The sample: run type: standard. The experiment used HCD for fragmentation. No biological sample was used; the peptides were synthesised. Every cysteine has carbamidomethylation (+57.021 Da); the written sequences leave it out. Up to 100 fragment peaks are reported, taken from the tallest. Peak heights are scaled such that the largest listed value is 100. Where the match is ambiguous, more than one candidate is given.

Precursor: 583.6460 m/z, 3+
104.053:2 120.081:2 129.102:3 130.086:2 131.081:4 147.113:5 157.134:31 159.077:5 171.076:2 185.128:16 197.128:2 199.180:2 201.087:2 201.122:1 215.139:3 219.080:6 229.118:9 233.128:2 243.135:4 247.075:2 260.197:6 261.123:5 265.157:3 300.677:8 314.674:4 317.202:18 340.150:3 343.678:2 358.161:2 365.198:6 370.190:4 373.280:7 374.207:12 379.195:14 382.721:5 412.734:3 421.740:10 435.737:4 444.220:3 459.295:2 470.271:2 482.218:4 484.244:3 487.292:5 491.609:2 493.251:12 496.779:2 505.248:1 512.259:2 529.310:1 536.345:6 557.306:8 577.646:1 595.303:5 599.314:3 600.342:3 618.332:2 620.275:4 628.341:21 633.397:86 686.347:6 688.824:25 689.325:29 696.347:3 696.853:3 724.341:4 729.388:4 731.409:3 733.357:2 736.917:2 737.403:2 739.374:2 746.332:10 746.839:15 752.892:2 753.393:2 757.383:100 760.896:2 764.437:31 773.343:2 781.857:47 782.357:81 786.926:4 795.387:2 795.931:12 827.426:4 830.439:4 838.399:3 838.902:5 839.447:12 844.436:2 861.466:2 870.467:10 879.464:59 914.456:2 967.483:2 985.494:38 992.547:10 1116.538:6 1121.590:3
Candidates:
1. ASERLAEIDMPYLLK, very strong, 99%
Theoretical neutral mass: 1747.9179 Da; Precursor error: -1.0 ppm; Bond coverage: 14 of 14; Observed mass: 1747.916 Da; Order taken from the database: none
Fragment ions:
104.053 imm M
129.102 y1-H2O+
130.086 y1-NH3+
131.081 a2+
147.113 y1+
157.134 int LA-CO
159.077 b2+
185.128 int LA
201.087 int AE
201.122 int ID-CO
215.139 int EI-CO
219.080 int DM-CO
229.118 int ID
233.128 int PY-CO
243.135 int EI
247.075 int DM
260.197 y2+
261.123 int PY
314.674 b6++
317.202 y5++
340.150 int EID-H2O
358.161 int EID
370.190 b7-H2O++
373.280 y3+
374.207 y6-NH3++
379.195 b7++
382.721 y6++
435.737 b8++
444.220 b4+
470.271 int ERLA
484.244 b9-H2O++
487.292 int PYLL
493.251 b9++
496.779 y8++
505.248 int MPYL
529.310 a5+
536.345 y4+
557.306 b5+
577.646 parent-H2O+++
600.342 a6+
628.341 b6+
633.397 y5+
688.824 b12++
689.325 b12++ 13C
729.388 a7+
731.409 y12++
739.374 b7-H2O+
757.383 b7+
764.437 y6+
786.926 y13-H2O++
795.931 y13++
830.439 y14-H2O++
839.447 y14++
870.467 b8+
879.464 y7+
967.483 b9-H2O+
985.494 b9+
992.547 y8+
1116.538 b10+
1121.590 y9+